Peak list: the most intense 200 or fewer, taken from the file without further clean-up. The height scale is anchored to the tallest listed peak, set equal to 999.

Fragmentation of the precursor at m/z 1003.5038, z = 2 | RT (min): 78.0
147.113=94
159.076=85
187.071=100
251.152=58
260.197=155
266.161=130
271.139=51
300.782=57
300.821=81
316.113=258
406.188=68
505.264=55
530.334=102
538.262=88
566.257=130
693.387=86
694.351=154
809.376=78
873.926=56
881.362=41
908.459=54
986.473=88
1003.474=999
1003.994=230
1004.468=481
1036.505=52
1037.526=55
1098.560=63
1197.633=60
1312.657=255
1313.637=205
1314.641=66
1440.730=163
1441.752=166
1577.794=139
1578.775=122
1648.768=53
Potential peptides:
1. DAEIHKDVQNYYGNVLK - almost certain, 99%
Modifications: none | Precursor mass error: +1.3 ppm | Intensity explained: 51% | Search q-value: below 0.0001 | Protein: Arsenite methyltransferase (As3mt, Q8VHT6) | Position in protein: 6-22 | Measured neutral mass: 2004.993 Da
Annotation: 316.11 -> b3, 1312.66 -> y11, 1313.64 -> b11, 1440.73 -> y12, 260.20 -> y2, 694.35 -> b6, 1577.79 -> y13, 266.16 -> int HK, 566.26 -> b5, 530.33 -> y5, 187.07 -> b2, 147.11 -> y1, 538.26 -> a5, 693.39 -> y6, 159.08 -> a2, 809.38 -> b7, 1314.64 -> b11 M+1, 1098.56 -> y9, 1197.63 -> y10, 251.15 -> int IH, 908.46 -> b8, 1036.51 -> b9, 271.14 -> int GNV

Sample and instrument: The sample under study is from Rattus norvegicus. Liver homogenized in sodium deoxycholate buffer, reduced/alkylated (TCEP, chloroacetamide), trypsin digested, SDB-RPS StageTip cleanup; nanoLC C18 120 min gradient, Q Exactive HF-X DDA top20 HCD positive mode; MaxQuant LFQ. The sample: strain: Sprague-Dawley; material: liver; treatment: none (standard diet alone); dose: 0 mg/kg body weight; medium: standard diet; time: 12 weeks. Digestion protease: trypsin. Precursors were fragmented using HCD.